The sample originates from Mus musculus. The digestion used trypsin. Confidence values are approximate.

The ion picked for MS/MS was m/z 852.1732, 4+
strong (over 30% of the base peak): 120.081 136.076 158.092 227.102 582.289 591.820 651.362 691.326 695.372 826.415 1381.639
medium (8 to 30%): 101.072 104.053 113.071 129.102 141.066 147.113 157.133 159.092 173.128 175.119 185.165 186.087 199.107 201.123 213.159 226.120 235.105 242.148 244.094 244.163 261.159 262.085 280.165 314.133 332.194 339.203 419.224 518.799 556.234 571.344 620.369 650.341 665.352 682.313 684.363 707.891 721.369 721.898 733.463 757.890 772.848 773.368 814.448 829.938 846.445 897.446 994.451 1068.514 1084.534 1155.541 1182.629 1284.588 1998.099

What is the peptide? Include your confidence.
  NAPSLLIHFINM(+15.99)FLFSYPESGNAMLYSGQK | near certain

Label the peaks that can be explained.
101.072: imm. Q | 104.053: imm. M | 120.081: imm. F | 129.102: y1-H2O+ | 136.076: imm. Y | 147.113: y1+ | 158.092: a2+ | 173.128: SL-CO internal | 186.087: b2+ | 199.107: PE-CO internal | 201.123: SL internal | 227.102: PE internal | 235.105: FS internal | 261.159: FI internal | 262.085: NM(+15.99) internal | 314.133: PES internal | 332.194: y3+ | 419.224: y4+ | 556.234: PESGNA internal | 582.289: y5+ | 682.313: y13-H2O++ | 684.363: b12++ | 691.326: y13++ | 695.372: y6+ | 757.890: b13++ | 772.848: y14++ | 814.448: b14++ | 826.415: y7+ | 897.446: y8+ | 994.451: y9-NH3+ | 1068.514: y10+ | 1155.541: y11+ | 1284.588: y12+ | 1381.639: y13+

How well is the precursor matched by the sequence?
The m/z should be 852.1716 in theory, so the error is +1.9 ppm.

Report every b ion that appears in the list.
b2, b12, b13 and b14.